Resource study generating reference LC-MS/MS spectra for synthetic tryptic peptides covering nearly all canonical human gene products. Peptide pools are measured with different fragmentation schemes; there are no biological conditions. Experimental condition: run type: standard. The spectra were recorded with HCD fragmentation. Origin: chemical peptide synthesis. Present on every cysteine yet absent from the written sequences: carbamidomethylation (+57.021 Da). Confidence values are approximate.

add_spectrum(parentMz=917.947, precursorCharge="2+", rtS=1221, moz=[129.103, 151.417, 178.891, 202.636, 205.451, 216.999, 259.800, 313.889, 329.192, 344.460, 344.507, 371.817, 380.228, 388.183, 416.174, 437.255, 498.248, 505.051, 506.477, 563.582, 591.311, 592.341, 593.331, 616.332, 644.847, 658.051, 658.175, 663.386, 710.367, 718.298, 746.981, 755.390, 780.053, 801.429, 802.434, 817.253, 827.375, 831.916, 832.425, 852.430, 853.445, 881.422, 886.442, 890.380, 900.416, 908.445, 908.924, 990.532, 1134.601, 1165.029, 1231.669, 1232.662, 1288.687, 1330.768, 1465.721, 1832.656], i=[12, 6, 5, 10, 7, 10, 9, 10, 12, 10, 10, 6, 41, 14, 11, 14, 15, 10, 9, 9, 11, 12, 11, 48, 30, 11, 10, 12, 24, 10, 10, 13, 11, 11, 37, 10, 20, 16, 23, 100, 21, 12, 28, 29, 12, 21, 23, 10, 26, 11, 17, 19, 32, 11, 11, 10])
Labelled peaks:
329.192  y3+
380.228  int(PPGK)
388.183  a5+
416.174  b5+
616.332  y13++
644.847  y14++
710.367  y15++
755.390  y8+
831.916  y18++
832.425  y18++ 13C
852.430  y9+
908.924  precursor-H2O++
1134.601  y12+
1231.669  y13+
1232.662  y13+ 13C
1288.687  y14+
Best match: GDSGVMGPPGKPGPSGQPGR
Probability: 0.90
Modified residues: none; Chemical formula: C76H123N25O26S; Theoretical neutral mass: 1833.8792 Da; Matched intensity: 47%; Observed mass: 1833.879 Da; Residues the ladder does not order: G1-D2, S3-V5, P9-K11, G13-Q17, P18-R20